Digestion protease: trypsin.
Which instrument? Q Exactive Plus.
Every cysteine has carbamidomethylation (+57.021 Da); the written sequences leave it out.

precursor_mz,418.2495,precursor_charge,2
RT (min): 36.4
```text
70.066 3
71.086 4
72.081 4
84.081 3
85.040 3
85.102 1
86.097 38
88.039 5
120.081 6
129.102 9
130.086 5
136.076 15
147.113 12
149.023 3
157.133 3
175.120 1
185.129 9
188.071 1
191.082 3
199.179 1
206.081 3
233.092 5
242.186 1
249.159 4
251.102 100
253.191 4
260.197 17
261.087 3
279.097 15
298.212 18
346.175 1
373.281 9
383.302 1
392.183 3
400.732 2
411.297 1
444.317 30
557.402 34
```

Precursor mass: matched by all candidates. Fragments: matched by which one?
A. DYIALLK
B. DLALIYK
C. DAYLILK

Result: A, DYIALLK. Number of matched b and y ions: 7 for A, 1 for B and 3 for C.

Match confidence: 0.99
Peak annotations: Imm-K-NH3 at 84.08; Imm-L/I at 86.10; a(1)+ at 88.04; y(1)-H2O+ at 129.10; y(1)-NH3+ at 130.09; Imm-Y at 136.08; y(1)+ at 147.11; int. IA-CO at 157.13; int. IA at 185.13; y(2)-H2O+ at 242.19; a(2)+ at 251.10; y(2)+ at 260.20; b(2)-H2O+ at 261.09; b(2)+ at 279.10; int. IAL at 298.21; y(3)+ at 373.28; b(3)+ at 392.18; int. IALL at 411.30; y(4)+ at 444.32; y(5)+ at 557.40